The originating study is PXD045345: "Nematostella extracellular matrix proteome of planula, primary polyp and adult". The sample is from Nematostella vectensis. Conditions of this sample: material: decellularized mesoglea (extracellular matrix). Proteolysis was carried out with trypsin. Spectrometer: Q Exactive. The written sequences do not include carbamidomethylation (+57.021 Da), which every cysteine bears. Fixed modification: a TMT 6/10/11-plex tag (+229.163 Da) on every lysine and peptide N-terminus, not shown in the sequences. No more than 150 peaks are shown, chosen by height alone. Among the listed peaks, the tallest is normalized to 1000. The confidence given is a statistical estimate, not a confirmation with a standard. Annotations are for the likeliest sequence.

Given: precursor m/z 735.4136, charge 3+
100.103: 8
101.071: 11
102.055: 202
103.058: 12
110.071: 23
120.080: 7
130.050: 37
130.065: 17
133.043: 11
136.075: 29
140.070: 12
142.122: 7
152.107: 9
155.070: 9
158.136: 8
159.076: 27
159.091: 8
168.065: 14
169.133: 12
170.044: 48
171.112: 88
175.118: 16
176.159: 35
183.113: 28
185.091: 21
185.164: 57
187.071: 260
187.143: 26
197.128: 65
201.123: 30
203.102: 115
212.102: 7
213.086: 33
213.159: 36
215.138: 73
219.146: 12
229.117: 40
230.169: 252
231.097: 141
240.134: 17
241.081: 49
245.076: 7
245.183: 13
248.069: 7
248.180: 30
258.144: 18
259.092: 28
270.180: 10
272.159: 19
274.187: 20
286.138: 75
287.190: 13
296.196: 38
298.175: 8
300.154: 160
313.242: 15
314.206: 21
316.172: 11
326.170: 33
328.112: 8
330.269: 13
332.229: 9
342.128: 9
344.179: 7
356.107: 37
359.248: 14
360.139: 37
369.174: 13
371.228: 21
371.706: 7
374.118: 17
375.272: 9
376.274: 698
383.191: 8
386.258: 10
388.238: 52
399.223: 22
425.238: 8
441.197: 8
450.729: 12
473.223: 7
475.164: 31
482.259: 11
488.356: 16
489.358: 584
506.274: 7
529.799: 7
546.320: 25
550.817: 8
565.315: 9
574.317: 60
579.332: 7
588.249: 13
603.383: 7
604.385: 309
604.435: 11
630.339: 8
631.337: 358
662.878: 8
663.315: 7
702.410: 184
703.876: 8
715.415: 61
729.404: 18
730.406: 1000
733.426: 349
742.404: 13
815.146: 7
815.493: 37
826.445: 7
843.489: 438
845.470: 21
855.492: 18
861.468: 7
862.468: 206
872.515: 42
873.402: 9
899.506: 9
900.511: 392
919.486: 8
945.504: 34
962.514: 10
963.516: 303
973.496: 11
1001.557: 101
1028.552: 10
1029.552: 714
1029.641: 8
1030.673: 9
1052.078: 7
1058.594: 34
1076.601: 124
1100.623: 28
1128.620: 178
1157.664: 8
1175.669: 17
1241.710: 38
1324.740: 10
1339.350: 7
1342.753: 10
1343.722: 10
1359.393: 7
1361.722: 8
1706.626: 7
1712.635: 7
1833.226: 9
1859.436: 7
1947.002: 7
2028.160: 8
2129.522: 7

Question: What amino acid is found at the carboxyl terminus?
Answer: Lysine [K].

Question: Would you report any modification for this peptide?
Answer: The answer is no.

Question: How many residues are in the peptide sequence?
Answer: It contains 16 residues.

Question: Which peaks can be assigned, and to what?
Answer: 376.274 (y1), 489.358 (y2), 245.183 (y2^2+), 604.385 (y3), 733.426 (y4), 862.468 (y5), 963.516 (y6), 482.259 (y6^2+), 1076.601 (y7), 1175.669 (y8), 1361.722 (y10), 287.190 (b1), 388.238 (b2), 574.317 (b3), 631.337 (b4), 730.406 (b5), 843.489 (b6), 900.511 (b7), 1029.552 (b8), 1128.620 (b9), 1241.710 (b10), 1342.753 (b11), 359.248 (y1-NH3), 715.415 (y4-H2O), 945.504 (y6-H2O), 1058.594 (y7-H2O), 529.799 (y7-H2O^2+), 1157.664 (y8-H2O), 579.332 (y8-H2O^2+), 1343.722 (y10-H2O), 1324.740 (b11-H2O), 546.320 (a3), 702.410 (a5), 815.493 (a6), 872.515 (a7), 1001.557 (a8), 1100.623 (a9), 729.404 (parent-H2O^3+), 159.076 (int. GE-CO), 171.112 (int. IG), 185.164 (int. VI-CO), 187.071 (int. GE), 187.143 (int. LT-CO), 197.128 (int. LT-H2O), 201.123 (int. EV-CO), 203.102 (int. TE-CO), 213.086 (int. TE-H2O), 213.159 (int. VI), 215.138 (int. LT), 229.117 (int. EV), 231.097 (int. TE), 241.081 (int. EE-H2O), 245.076 (int. ED), 259.092 (int. EE), 270.180 (int. GVI), 286.138 (int. GEV), 296.196 (int. VLT-H2O), 300.154 (int. IGE), 314.206 (int. VLT), 326.170 (int. LTE-H2O), 342.128 (int. TEE-H2O), 344.179 (int. LTE), 356.107 (int. EED-H2O), 360.139 (int. TEE), 374.118 (int. EED), 399.223 (int. VIGE), 473.223 (int. LTEE), 475.164 (int. TEED), 102.055 (imm(E)), 159.091 (imm(W)), 230.169 (whole tag), 103.058 (imm(E) iso1)

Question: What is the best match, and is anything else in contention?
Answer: GTWGVIGEVLTEEDLK
Probability correct: 99%
Other possibilities: n/a

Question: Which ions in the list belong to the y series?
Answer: y1, y2, y3, y4, y5, y6, y7, y8 and y10.